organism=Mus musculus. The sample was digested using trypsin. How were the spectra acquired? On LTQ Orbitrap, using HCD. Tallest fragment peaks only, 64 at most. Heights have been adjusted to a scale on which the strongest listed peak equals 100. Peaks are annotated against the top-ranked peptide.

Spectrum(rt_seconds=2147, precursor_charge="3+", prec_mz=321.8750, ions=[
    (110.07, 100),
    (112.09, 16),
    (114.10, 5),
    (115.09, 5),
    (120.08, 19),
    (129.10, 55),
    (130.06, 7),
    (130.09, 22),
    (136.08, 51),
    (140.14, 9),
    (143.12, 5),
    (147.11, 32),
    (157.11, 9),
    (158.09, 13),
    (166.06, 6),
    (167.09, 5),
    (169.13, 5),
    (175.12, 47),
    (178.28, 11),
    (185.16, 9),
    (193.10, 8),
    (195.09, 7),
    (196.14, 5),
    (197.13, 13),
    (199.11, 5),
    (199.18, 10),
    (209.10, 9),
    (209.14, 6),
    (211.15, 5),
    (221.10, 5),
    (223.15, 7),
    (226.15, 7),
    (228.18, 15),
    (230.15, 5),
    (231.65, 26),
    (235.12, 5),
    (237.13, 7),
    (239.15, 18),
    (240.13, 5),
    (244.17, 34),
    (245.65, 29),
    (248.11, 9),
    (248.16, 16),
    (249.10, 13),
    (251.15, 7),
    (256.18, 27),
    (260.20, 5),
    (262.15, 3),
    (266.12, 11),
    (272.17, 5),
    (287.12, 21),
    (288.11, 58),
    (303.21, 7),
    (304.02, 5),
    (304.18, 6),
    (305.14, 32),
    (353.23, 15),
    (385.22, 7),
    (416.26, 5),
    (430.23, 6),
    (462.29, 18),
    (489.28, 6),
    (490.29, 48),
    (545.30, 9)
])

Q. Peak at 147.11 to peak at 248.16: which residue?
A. That is a gap of 101.05, so it matches threonine (T) (residue mass 101.05).

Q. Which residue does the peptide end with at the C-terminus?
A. It is lysine (K).

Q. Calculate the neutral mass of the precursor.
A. 962.603 Da [(m/z − 1.00728) × 3].

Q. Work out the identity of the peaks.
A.
147.11 y1+
248.16 y2+
256.18 b2+
353.23 b3+
490.29 b4+
245.65 b4++
129.10 y1-H2O+
130.09 y1-NH3+
230.15 y2-H2O+
239.15 b2-NH3+
120.08 b2-NH3++
237.13 b4-NH3++
228.18 a2+
462.29 a4+
110.07 imm(H)
112.09 imm(R-NH3)

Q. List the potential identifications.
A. RVPHLLTK 99%